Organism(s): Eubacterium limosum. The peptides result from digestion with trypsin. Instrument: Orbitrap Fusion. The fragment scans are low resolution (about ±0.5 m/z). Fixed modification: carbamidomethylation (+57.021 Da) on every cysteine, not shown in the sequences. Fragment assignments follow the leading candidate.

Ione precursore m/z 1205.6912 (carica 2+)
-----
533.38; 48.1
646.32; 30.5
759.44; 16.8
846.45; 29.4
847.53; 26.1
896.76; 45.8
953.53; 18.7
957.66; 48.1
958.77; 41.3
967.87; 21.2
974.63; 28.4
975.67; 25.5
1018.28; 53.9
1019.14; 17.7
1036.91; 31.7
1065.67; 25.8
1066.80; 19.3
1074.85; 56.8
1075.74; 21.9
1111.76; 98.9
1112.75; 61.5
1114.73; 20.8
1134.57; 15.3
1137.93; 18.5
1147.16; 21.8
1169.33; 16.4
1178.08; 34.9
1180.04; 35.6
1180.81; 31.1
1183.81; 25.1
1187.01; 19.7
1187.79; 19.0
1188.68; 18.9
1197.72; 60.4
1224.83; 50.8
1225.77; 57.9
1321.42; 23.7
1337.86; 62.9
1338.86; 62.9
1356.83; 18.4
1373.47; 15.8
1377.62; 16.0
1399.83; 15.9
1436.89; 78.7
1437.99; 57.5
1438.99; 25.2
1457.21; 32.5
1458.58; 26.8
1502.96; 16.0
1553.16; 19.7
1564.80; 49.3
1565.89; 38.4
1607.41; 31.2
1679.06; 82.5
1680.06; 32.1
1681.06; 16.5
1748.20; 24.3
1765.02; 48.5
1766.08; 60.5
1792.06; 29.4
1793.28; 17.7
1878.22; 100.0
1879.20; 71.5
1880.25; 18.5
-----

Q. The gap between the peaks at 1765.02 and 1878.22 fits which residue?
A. The gap equals 113.20 and corresponds to leucine or isoleucine (L/I), which has a residue mass of 113.08.

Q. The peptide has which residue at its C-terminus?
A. That is lysine (K).

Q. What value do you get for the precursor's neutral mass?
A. Take the m/z, subtract 1.00728, multiply what remains by 2, and you get 2409.368 Da.

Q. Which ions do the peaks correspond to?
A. 1878.22 (b17+); 1111.76 (y10+); 1679.06 (y15+); 1436.89 (y13+); 1879.20 (b17+ iso1); 1337.86 (y12+); 1338.86 (y12+ iso1); 1112.75 (y10+ iso1); 1766.08 (b16+ iso1); 1437.99 (y13+ iso1); 1074.85 (y20++); 1018.28 (y19++); 1224.83 (y11+); 1564.80 (y14+); 1765.02 (b16+); 957.66 (b9-NH3+ or y9-NH3+); 533.38 (y5+); 896.76 (y16++); 1565.89 (y14+ iso1); 1680.06 (y15+ iso1); 646.32 (y6+); 1792.06 (y16+); 846.45 (b8+ or y8+); 974.63 (y9+ or b9+); 1065.67 (y20-H2O++); 1748.20 (b16-NH3+); 759.44 (y7+)

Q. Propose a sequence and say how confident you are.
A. YVLGSVLNQVLLHQSIIGLESK
Probability: 0.99

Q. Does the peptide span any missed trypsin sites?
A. No.